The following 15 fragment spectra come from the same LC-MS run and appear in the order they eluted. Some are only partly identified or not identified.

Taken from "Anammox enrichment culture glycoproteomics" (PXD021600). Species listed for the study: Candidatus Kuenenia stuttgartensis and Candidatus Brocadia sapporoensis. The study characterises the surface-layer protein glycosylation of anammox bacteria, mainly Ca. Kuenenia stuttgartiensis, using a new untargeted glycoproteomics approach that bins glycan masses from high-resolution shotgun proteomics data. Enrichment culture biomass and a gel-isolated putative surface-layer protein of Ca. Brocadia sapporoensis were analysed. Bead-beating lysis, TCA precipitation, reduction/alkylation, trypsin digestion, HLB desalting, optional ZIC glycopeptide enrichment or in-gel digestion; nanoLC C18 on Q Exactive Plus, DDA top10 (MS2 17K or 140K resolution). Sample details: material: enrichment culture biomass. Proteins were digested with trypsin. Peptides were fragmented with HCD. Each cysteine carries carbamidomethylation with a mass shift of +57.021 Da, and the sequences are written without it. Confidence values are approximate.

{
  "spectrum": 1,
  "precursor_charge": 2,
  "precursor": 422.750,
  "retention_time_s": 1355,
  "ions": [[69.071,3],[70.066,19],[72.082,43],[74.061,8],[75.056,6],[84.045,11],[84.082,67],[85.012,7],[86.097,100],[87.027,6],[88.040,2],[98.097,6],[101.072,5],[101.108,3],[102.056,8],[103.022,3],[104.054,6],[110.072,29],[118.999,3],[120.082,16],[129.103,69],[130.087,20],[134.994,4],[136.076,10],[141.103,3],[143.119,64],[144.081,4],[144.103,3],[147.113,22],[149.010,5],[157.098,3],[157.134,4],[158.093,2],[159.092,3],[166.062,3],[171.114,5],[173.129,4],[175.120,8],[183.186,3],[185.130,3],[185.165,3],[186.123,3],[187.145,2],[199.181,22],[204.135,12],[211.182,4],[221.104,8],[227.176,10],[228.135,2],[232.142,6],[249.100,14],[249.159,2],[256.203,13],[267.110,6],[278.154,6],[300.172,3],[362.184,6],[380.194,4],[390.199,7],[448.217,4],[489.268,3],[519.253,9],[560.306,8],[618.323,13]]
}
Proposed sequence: LLVASEGR
Estimated probability: 0.70
Other candidates: anything else, 0.30
Measured neutral mass: 843.485 Da
Peak labels: 72.08 = imm V, 84.05 = imm E-H2O, 86.10 = imm L/I, 102.06 = imm E, 158.09 = y1-NH3, 175.12 = y1, 199.18 = a2, 227.18 = b2, 232.14 = y2, 448.22 = y4, 519.25 = y5, 618.32 = y6

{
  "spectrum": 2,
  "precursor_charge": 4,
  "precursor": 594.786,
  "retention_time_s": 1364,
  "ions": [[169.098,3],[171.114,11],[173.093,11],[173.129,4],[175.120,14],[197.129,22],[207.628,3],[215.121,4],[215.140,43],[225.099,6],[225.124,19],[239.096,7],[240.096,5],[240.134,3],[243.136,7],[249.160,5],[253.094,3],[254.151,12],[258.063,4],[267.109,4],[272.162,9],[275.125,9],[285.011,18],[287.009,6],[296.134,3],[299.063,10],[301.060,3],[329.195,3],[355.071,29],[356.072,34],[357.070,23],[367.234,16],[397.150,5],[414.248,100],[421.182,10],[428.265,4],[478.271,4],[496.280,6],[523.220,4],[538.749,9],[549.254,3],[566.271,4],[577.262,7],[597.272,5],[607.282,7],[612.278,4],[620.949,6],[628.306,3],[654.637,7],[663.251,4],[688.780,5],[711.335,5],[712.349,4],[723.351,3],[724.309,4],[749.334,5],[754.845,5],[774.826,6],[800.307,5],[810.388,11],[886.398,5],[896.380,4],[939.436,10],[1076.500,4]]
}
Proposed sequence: no peptide assigned
Measured neutral mass: 2375.115 Da

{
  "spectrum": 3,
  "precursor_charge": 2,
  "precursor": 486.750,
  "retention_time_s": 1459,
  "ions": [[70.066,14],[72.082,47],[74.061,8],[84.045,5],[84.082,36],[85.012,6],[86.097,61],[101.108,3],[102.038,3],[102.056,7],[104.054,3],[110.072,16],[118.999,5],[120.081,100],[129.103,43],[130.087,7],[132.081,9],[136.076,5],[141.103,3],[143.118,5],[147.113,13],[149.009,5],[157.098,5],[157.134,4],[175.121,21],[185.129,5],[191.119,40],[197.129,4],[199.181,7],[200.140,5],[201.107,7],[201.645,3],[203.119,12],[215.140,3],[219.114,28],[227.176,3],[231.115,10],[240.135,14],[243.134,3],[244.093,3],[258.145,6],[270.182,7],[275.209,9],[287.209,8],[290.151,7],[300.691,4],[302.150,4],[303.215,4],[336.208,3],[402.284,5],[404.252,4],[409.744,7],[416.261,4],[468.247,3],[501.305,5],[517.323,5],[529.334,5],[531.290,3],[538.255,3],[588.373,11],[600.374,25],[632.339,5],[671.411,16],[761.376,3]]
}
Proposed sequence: unknown
Measured neutral mass: 971.485 Da

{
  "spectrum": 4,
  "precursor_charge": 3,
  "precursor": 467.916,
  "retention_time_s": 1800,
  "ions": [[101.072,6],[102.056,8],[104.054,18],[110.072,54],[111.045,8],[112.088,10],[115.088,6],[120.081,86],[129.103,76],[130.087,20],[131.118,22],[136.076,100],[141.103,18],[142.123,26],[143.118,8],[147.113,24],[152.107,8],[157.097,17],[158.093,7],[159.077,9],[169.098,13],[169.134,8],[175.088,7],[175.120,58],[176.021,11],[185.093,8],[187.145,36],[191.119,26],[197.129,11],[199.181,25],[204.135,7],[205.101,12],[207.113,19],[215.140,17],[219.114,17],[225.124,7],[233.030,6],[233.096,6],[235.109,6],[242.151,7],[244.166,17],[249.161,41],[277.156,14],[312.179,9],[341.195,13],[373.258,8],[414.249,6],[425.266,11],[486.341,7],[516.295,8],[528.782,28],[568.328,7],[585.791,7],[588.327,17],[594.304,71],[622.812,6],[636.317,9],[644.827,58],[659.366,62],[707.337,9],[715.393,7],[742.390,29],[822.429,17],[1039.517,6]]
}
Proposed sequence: ITMGTRPENINR
Estimated probability: 0.95
Protein match: Putative mitochondrial processing peptidase (KsCSTR_31440, Q1Q4Y9); Measured neutral mass: 1400.726 Da
Peak labels: 102.06 = imm E, 104.05 = imm M, 112.09 = imm R-NH3, 158.09 = y1-NH3, 175.12 = y1, 187.15 = a2, 197.13 = b2-H2O, 215.14 = b2, 516.30 = y4, 528.78 = y9(2+), 585.79 = y10-NH3(2+), 594.30 = y10(2+), 636.32 = y11-NH3(2+), 644.83 = y11(2+), 742.39 = y6
Probably co-isolated: LYAYLHR/2 at m/z 468.26, with 277.16 = b2, 312.18 = y2, 425.27 = y3, 588.33 = y4, 659.37 = y5, 822.43 = y6

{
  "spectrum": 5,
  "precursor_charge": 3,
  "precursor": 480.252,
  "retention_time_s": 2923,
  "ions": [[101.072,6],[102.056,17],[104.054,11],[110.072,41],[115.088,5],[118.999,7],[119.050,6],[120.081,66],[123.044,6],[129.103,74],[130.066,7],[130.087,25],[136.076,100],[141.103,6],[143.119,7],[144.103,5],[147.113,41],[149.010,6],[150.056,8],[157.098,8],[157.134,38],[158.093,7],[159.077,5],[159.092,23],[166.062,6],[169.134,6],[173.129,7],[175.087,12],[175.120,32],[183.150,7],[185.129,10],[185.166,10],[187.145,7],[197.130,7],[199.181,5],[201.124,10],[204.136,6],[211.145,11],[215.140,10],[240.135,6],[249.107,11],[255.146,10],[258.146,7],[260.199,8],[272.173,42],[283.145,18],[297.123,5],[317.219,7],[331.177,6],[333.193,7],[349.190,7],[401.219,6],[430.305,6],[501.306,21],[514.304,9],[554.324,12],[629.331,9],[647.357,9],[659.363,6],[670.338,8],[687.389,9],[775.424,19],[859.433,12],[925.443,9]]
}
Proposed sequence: VYRVEYDIEPR
Estimated probability: 0.98
Protein match: GTP-binding protein (KsCSTR_36490, Q1Q6H9); Measured neutral mass: 1437.734 Da
Peak labels: 102.06 = imm E, 136.08 = imm Y, 158.09 = y1-NH3, 175.12 = y1, 255.15 = y2-NH3, 272.17 = y2, 401.22 = y3, 514.30 = y4, 629.33 = y5, 647.36 = b5, 670.34 = y10(2+), 925.44 = b7

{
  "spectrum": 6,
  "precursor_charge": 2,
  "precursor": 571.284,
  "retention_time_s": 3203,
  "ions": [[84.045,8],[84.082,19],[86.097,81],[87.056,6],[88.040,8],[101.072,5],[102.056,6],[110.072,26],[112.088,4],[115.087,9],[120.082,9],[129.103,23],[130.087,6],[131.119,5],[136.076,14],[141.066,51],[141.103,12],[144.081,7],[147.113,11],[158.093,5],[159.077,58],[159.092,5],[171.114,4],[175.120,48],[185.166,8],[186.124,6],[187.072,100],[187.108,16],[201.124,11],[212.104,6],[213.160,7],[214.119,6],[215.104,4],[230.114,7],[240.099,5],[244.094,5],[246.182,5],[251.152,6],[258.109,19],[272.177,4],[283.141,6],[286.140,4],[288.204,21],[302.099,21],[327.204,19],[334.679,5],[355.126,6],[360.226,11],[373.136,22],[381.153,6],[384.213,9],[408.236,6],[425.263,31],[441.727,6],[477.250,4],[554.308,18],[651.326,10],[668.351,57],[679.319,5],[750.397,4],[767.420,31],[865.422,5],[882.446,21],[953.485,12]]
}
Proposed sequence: not identified
Measured neutral mass: 1140.553 Da

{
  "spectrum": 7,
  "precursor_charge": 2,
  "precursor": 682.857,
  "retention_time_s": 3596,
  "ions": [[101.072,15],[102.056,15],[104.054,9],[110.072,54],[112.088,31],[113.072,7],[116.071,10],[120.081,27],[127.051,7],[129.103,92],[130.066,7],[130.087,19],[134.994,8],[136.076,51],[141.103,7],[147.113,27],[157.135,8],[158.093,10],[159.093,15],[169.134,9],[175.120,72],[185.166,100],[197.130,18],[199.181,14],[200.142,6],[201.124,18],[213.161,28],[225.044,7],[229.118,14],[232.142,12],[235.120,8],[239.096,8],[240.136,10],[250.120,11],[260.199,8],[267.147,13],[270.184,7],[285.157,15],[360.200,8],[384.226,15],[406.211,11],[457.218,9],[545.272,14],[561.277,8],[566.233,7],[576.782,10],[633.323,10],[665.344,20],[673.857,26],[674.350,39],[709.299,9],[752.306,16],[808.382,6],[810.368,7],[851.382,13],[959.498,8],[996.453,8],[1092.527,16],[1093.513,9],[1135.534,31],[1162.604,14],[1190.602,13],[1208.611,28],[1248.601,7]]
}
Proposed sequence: no reliable match
Measured neutral mass: 1363.699 Da

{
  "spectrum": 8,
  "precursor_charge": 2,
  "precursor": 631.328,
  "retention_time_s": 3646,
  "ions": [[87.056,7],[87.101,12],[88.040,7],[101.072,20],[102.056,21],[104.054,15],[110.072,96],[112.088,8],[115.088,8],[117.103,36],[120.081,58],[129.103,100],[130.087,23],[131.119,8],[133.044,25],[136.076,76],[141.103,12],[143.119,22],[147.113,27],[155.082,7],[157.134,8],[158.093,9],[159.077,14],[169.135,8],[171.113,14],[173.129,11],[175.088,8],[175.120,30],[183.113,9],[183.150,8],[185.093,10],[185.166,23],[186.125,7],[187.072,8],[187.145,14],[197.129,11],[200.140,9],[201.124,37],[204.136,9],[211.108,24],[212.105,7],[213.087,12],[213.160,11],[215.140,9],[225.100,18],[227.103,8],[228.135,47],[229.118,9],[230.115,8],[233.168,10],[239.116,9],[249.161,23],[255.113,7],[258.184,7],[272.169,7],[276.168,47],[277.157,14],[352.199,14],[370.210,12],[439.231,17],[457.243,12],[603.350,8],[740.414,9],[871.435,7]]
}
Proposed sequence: VQTSFEISHTL
Estimated probability: 0.55
Other candidates: anything else, 0.45
Measured neutral mass: 1260.641 Da
Peak labels: 101.07 = imm Q, 102.06 = imm E, 110.07 = imm H, 120.08 = imm F, 200.14 = a2, 211.11 = b2-NH3, 215.14 = y2-H2O, 228.14 = b2, 352.20 = y3-H2O, 370.21 = y3, 439.23 = y4-H2O, 457.24 = y4

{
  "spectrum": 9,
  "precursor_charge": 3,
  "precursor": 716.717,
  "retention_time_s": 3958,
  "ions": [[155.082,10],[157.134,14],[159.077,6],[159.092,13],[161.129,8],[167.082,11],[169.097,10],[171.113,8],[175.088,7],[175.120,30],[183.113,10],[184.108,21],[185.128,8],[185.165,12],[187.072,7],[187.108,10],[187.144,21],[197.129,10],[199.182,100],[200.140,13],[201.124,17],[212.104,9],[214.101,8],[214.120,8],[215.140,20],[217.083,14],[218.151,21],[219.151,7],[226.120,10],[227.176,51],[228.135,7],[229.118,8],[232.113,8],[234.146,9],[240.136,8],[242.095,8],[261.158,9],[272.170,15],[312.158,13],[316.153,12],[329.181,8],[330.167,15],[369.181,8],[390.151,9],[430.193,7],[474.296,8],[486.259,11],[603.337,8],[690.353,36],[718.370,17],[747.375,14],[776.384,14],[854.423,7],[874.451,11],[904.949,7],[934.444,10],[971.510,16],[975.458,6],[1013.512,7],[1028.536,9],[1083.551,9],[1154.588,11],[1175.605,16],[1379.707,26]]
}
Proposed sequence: LIITDVNPGAAAHVSENVEAK
Estimated probability: 0.90
Protein match: Leucine dehydrogenase (leuDH, Q1PXL6); Measured neutral mass: 2147.129 Da
Peak labels: 199.18 = a2, 200.14 = y2-H2O, 201.12 = y2-NH3, 214.12 = AAA internal, 218.15 = y2, 226.12 = PGA internal, 227.18 = b2, 316.15 = TDV internal, 329.18 = y3-H2O, 330.17 = y3-NH3, 430.19 = TDVN internal, 690.35 = y14(2+), 747.38 = y15(2+), 776.38 = y7, 854.42 = y17(2+), 904.95 = y18(2+), 1083.55 = y10, 1154.59 = y11, 1379.71 = y14

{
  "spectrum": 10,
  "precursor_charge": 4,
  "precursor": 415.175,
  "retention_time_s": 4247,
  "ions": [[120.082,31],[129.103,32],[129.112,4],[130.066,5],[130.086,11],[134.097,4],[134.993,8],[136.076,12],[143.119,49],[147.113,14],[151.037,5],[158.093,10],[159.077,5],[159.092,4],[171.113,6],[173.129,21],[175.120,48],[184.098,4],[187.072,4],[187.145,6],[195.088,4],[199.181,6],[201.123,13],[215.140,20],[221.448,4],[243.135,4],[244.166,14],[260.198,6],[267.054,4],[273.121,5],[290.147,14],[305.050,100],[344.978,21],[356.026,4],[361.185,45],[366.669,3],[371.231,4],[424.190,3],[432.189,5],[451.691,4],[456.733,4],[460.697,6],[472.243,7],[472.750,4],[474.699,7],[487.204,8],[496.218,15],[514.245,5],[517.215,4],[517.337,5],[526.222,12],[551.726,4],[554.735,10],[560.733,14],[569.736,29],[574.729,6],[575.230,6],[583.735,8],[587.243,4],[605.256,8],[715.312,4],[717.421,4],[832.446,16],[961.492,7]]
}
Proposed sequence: no reliable match
Measured neutral mass: 1656.671 Da

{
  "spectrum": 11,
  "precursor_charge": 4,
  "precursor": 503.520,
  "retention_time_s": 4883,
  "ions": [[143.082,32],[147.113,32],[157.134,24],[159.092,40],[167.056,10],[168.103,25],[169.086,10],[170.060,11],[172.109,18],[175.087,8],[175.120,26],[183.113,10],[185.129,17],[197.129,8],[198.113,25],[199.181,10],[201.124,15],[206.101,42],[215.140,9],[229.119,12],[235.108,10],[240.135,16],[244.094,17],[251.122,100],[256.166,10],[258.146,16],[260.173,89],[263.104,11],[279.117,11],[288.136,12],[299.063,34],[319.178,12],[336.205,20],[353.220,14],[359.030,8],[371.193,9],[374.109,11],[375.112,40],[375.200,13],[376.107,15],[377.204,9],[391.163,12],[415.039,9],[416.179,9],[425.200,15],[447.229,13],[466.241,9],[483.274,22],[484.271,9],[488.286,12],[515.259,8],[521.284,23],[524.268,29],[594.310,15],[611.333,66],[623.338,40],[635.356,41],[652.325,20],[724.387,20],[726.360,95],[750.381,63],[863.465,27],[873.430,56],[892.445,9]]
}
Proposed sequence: EKLIEALANHTDWLTEK
Estimated probability: 0.35
Other candidates: anything else, 0.65
Measured neutral mass: 2010.051 Da
Peak labels: 147.11 = y1, 159.09 = imm W, 240.14 = b2-H2O, 258.15 = b2, 353.22 = b3-H2O, 377.20 = y3, 483.27 = b9-NH3(2+), 515.26 = y8(2+), 892.45 = y7

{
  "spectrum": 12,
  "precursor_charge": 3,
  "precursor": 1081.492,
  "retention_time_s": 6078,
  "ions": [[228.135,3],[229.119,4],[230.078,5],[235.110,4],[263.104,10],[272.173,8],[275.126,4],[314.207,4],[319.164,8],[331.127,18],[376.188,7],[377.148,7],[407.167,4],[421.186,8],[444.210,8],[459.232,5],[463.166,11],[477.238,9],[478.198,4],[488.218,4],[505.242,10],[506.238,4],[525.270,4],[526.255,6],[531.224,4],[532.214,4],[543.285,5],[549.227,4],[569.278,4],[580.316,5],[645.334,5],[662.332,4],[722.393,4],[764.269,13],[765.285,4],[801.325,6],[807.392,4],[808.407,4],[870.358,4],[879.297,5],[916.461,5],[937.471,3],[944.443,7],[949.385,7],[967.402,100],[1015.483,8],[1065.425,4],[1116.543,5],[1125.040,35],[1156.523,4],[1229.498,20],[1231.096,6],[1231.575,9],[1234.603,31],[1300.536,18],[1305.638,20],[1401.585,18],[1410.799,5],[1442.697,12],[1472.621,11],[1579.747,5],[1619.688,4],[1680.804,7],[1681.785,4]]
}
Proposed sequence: not identified
Measured neutral mass: 3241.454 Da

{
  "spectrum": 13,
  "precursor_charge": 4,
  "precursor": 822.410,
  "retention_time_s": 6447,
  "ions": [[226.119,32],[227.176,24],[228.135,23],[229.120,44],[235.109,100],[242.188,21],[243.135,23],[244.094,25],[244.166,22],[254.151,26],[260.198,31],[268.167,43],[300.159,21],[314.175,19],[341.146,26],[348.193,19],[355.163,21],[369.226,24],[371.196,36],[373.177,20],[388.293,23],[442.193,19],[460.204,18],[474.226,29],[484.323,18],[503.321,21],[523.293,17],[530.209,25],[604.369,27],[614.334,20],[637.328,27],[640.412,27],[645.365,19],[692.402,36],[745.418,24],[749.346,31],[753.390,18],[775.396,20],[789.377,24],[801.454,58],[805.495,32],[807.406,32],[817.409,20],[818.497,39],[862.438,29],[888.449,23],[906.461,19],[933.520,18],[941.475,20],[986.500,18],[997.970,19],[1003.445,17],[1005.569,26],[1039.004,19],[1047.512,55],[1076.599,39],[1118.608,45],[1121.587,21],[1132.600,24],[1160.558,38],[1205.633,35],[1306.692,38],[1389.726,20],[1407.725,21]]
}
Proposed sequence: no confident match
Measured neutral mass: 3285.611 Da

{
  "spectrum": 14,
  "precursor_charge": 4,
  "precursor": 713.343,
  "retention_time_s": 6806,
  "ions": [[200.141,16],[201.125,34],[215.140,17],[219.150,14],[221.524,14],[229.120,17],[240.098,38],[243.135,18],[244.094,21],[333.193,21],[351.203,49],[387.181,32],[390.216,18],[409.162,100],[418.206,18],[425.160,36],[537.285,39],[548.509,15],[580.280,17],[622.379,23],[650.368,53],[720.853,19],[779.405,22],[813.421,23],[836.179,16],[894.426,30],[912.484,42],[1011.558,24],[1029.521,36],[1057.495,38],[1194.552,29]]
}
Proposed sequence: no reliable match
Measured neutral mass: 2849.343 Da

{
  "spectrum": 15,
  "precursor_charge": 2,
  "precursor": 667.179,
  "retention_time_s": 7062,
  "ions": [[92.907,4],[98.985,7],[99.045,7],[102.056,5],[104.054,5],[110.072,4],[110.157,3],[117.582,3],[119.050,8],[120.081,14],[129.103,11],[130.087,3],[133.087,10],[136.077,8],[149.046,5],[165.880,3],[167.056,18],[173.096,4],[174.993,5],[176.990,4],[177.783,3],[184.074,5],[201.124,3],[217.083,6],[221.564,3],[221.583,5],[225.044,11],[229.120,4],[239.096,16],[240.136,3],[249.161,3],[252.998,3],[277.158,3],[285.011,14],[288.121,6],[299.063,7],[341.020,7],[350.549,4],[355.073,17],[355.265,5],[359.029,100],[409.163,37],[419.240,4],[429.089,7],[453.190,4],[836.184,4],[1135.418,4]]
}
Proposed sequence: no confident match
Measured neutral mass: 1332.343 Da